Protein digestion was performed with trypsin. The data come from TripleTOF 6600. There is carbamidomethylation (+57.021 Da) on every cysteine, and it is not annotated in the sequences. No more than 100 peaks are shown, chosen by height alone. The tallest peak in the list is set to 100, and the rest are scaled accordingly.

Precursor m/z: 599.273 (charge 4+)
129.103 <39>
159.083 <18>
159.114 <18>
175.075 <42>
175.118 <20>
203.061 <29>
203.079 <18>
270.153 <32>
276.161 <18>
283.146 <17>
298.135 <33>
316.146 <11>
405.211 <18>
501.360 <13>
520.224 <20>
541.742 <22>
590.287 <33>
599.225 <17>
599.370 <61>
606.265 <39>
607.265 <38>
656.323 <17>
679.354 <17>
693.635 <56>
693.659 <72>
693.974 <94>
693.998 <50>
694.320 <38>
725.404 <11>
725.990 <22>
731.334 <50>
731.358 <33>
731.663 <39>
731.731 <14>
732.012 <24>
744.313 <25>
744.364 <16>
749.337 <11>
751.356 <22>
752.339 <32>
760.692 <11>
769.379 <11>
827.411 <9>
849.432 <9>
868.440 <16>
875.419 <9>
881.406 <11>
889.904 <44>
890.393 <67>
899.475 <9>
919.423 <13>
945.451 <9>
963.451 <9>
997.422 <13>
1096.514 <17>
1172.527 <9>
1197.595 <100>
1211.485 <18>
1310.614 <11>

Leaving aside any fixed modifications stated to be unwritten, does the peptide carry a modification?
No modification to report.

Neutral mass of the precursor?
A neutral mass of 2393.063 Da follows from (m/z − 1.00728) × 4.

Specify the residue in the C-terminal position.
R (arginine).

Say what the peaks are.
y1 +R 175.118
y2 +T 276.161
y3 +E 405.211
y4 +D 520.224
y6 +HS 744.313
y7 +H 881.406
y9^2+ +SN 541.742
y10 +E 1211.485
y10^2+ 606.265
y11 +V 1310.614
y15^2+ 889.904
y18^3+ +GDK 693.659
y19^2+ +I 1096.514
y19^3+ 731.334
b2 +DS 203.061
b3 +I 316.146
y16-NH3^2+ 945.451
b3-H2O 298.135
b8-H2O 752.339
a2 175.075
y18^3+ iso1 693.998
y19^3+ iso1 731.663
y15^2+ iso1 890.393

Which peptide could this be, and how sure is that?
  DSIGDKPGQWVESNHHSDETR (0.99)

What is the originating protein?
Calreticulin (T265_11723, A0A074YXY7), residues 28 to 48 (other genes whose proteins hold it: 1).

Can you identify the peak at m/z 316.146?
The peak at m/z 316.146 belongs to b3, i.e. the first 3 residues (DSI), charge 1+.